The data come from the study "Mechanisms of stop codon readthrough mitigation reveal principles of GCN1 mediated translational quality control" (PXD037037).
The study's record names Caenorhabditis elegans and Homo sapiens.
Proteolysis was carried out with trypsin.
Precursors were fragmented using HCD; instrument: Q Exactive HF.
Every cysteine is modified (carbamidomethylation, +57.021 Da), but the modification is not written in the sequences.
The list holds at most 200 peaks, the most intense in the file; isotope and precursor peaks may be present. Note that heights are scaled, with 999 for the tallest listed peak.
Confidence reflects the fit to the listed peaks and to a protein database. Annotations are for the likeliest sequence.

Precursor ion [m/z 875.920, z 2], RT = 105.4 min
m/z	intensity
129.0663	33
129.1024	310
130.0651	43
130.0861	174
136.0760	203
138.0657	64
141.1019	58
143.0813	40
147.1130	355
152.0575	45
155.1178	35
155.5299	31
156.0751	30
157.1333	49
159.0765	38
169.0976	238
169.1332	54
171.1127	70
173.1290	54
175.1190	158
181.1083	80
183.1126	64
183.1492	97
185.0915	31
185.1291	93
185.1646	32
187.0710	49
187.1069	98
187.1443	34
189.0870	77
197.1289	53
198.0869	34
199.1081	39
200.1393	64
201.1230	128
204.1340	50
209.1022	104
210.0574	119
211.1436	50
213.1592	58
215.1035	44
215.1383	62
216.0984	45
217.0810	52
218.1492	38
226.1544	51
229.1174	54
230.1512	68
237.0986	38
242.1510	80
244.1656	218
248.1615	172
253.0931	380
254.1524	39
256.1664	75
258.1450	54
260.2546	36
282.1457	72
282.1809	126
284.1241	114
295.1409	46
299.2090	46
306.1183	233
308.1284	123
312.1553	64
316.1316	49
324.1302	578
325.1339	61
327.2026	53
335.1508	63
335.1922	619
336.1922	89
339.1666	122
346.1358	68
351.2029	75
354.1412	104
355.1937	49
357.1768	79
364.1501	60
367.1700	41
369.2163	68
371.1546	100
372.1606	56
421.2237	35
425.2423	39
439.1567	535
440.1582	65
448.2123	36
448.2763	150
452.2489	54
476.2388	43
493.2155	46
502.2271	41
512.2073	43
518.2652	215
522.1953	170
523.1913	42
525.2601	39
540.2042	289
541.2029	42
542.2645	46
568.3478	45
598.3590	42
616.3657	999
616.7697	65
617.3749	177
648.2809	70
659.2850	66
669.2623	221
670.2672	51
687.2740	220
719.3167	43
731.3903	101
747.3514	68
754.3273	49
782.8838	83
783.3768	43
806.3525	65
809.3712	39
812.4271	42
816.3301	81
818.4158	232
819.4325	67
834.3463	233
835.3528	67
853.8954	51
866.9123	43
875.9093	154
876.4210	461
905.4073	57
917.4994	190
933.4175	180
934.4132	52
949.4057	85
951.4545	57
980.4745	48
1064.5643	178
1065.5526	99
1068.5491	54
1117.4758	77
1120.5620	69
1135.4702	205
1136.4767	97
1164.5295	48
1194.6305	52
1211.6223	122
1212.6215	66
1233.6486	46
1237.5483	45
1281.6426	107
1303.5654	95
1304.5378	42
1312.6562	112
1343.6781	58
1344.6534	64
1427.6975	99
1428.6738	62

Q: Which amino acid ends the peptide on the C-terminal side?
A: Lysine (K).

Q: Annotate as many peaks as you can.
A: 129.1024 (y1-H2O), 130.0861 (y1-NH3), 141.1019 (internal PA-CO), 147.1130 (y1), 157.1333 (internal AI-CO), 159.0765 (a2), 169.0976 (internal PA), 173.1290 (internal IS-CO), 181.1083 (internal AH-CO), 183.1126 (internal IS-H2O), 185.1291 (internal AI), 187.0710 (b2), 187.1069 (internal VS), 189.0870 (internal ST), 201.1230 (internal IS), 209.1022 (internal AH), 217.0810 (internal DT), 230.1512 (y2-H2O), 248.1615 (y2), 253.0931 (internal HD), 282.1809 (internal PAI), 284.1241 (internal DPA), 306.1183 (b3-H2O), 324.1302 (b3), 325.1339 (b3 isotope), 335.1922 (y3), 336.1922 (y3 isotope), 354.1412 (internal HDT), 364.1501 (internal DTF), 371.1546 (internal SDPA), 372.1606 (internal SDPA isotope), 439.1567 (b4), 440.1582 (b4 isotope), 448.2763 (y4), 512.2073 (a5), 522.1953 (b5-H2O), 540.2042 (b5), 541.2029 (b5 isotope), 598.3590 (y6-H2O), 616.3657 (y6), 616.7697 (b11++), 617.3749 (y6 isotope), 669.2623 (b6-H2O), 670.2672 (b6-H2O isotope), 687.2740 (b6), 731.3903 (y7), 782.8838 (y14++), 816.3301 (b7-H2O), 818.4158 (y8), 834.3463 (b7), 835.3528 (b7 isotope), 866.9123 (precursor-H2O++), 917.4994 (y9), 933.4175 (b8), 934.4132 (b8 isotope), 1064.5643 (y10), 1117.4758 (b10-H2O), 1135.4702 (b10), 1136.4767 (b10 isotope), 1211.6223 (y11), 1212.6215 (y11 isotope), 1303.5654 (b12), 1427.6975 (y13)

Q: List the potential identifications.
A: DAHDTFFVSDPAISTK
Confidence: very strong

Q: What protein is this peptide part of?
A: phenylalanine--tRNA ligase (fars-1, Q9GYS8, Caenorhabditis elegans), residues 328 to 343.